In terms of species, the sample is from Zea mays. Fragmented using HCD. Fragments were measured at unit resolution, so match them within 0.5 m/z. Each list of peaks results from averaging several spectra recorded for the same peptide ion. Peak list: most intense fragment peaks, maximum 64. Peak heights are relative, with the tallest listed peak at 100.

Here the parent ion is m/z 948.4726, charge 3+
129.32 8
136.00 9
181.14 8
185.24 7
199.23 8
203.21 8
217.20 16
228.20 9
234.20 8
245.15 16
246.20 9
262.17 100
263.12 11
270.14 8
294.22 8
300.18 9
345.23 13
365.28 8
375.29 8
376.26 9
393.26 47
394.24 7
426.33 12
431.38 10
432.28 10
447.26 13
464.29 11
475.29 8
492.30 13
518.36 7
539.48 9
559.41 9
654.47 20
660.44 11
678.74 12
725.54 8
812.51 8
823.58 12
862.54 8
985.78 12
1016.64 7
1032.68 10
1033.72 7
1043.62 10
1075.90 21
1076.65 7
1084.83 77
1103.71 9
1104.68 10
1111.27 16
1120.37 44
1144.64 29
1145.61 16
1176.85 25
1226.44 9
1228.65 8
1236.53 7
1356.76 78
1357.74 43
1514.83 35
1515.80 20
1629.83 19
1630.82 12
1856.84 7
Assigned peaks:
y1-H2O: 129.32
a2: 234.20
b2-NH3: 245.15
b2: 262.17
a3: 365.28
b3-H2O: 375.29
b3-NH3: 376.26
b3: 393.26
b3 M+1: 394.24
y4: 431.38
a4: 464.29
b4-NH3: 475.29
b4: 492.30
y5: 559.41
y6: 660.44
y7: 823.58
y18(2+): 985.78
y9: 1043.62
y20(2+): 1084.83
y21-H2O(2+): 1111.27
y21(2+): 1120.37
y10: 1144.64
y10 M+1: 1145.61
y22(2+): 1176.85
y23(2+): 1226.44
y12: 1356.76
y12 M+1: 1357.74
y14: 1514.83
y14 M+1: 1515.80
y15: 1629.83
y15 M+1: 1630.82
y17: 1856.84
Top hit: FNMVIAPTLNLDGTPDTGYYTQAGRK (prob. 99%)
Elemental formula: C126H195N33O40S; Monoisotopic mass: 2842.3960 Da; Backbone bonds with an ion: 16 of 25; Order taken from the database: F1-N2, P7-T8, N10-L11, G13-T14, P15-D16, G18-Y19, A23-K26